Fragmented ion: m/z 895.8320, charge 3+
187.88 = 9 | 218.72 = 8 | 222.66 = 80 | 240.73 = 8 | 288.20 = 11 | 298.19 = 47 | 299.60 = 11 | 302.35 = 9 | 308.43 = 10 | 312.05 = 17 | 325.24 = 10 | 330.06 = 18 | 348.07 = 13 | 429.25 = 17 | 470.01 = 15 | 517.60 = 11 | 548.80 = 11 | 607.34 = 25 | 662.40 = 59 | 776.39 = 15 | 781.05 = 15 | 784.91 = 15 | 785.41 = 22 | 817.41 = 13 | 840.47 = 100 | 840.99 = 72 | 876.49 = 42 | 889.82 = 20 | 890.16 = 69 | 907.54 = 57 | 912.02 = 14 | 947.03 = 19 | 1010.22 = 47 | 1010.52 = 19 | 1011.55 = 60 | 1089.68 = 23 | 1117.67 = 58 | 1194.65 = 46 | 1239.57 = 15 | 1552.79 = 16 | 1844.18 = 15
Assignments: 222.66 y3++, 288.20 y2, 298.19 b2, 429.25 y7++, 607.34 y11++, 776.39 y14-NH3++, 784.91 y14++, 785.41 y14++ isotope, 840.47 y7-NH3, 889.82 precursor-H2O+++, 890.16 precursor-NH3+++, 907.54 b9, 1089.68 a11, 1117.67 b11, 1194.65 y23++
Peptide call: (+27.99)-IRPSAIAVAPIPEEGLGEAINDRLR
Reliability: unlikely

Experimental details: The biological material was derived from Caulobacter vibrioides NA1000. Cells lysed by pressure disruption, TCA/acetone protein precipitation, Lys-C/trypsin digestion, SCX fractionation, Fe-IMAC phosphopeptide enrichment; nano-LC C18 reversed phase, Q Exactive data-dependent MS/MS, positive mode. Sample details: strain: NA1000; material: cells; genotype: wild type; time: exponential phase; medium: PYE; extract: SCX fraction, IMAC phosphopeptide enrichment. The enzyme used for digestion was trypsin. The fragmentation method was HCD, and the measurements were made on Q Exactive.